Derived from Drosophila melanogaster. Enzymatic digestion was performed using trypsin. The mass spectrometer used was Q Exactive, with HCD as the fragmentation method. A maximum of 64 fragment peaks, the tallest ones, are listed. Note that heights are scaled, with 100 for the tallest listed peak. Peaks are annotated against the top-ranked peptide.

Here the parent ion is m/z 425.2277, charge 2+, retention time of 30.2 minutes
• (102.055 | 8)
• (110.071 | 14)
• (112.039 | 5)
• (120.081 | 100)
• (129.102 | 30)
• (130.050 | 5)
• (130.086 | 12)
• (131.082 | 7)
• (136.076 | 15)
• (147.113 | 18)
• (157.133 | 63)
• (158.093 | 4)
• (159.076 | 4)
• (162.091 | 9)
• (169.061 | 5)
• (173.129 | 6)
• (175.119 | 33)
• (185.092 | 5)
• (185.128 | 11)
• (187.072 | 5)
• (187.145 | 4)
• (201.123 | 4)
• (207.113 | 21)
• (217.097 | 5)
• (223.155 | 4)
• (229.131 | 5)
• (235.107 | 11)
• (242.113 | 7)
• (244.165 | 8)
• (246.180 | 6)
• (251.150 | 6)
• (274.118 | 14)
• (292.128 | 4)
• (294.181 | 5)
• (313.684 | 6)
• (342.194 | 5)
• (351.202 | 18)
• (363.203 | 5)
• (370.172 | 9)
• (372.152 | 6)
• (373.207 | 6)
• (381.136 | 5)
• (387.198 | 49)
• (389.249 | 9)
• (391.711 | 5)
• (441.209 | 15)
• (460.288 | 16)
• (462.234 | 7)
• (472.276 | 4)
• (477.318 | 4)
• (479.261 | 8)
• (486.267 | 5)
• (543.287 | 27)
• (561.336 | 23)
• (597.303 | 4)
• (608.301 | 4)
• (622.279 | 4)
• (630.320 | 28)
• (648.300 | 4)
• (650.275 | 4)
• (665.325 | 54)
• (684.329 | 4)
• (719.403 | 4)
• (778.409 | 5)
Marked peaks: 147.113 y1, 294.181 y2, 351.202 y3, 479.261 y4, 608.301 y5, 665.325 y6, 778.409 y7, 185.128 b2, 129.102 y1-H2O, 130.086 y1-NH3, 462.234 y4-NH3, 648.300 y6-NH3, 157.133 a2, 372.152 internal GEQG, 102.055 immonium E, 120.081 immonium F
Peptide candidates:
- ALGEQGFK, probability 0.99
Molecular formula: C38H60N10O12 | Calculated monoisotopic mass: 848.4392 Da | Bond coverage: 7 of 7 | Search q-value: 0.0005 | From protein: ATP-dependent RNA helicase (cg9143, Q6NQY9) | Residues: 229-236 | Neutral mass: 848.441 Da | Stretches of unproven order: none